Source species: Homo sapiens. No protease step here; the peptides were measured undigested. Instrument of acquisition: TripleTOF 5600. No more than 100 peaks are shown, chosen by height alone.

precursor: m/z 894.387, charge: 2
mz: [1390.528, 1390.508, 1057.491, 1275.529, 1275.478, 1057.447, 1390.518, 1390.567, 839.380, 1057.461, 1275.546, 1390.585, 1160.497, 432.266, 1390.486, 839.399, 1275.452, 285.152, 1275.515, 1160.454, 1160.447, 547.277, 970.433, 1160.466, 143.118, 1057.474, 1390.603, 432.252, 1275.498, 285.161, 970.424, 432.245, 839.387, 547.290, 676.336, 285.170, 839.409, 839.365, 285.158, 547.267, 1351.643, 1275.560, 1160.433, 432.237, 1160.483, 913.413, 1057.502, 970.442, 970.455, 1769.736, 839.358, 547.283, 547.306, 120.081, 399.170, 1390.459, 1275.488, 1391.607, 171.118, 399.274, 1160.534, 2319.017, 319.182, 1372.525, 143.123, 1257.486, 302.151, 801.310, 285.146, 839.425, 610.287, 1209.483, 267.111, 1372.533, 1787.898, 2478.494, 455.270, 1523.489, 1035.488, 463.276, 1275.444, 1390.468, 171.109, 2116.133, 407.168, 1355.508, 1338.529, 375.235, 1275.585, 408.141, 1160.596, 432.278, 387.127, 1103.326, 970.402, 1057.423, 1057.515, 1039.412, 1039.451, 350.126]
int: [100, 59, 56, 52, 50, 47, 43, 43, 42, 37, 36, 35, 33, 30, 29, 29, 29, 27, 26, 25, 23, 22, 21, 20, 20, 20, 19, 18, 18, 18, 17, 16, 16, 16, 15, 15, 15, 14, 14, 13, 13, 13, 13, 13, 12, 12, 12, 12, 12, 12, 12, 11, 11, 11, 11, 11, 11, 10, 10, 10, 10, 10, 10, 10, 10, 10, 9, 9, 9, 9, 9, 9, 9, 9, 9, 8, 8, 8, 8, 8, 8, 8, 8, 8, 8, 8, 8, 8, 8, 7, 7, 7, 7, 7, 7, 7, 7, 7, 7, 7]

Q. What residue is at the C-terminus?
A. Glycine [G].

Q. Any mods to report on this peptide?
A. The answer is no.

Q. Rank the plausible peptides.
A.
1) GLNLDDCSMYEDISRG (prob. 0.99)

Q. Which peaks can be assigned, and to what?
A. 143.118 a2, 285.158 b3, 302.151 y3-NH3, 408.141 internal YED, 432.252 y4, 547.283 y5, 610.287 b6-H2O, 676.336 y6, 801.310 b8-NH3, 839.387 y7, 970.433 y8, 1039.451 y9-H2O, 1057.461 y9, 1160.466 y10, 1257.486 y11-H2O, 1275.498 y11, 1372.525 y12-H2O, 1390.528 y12

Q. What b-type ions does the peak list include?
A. b3.

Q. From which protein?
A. B-cell antigen receptor complex-associated protein alpha chain (CD79A, P11912), residues 190 to 205.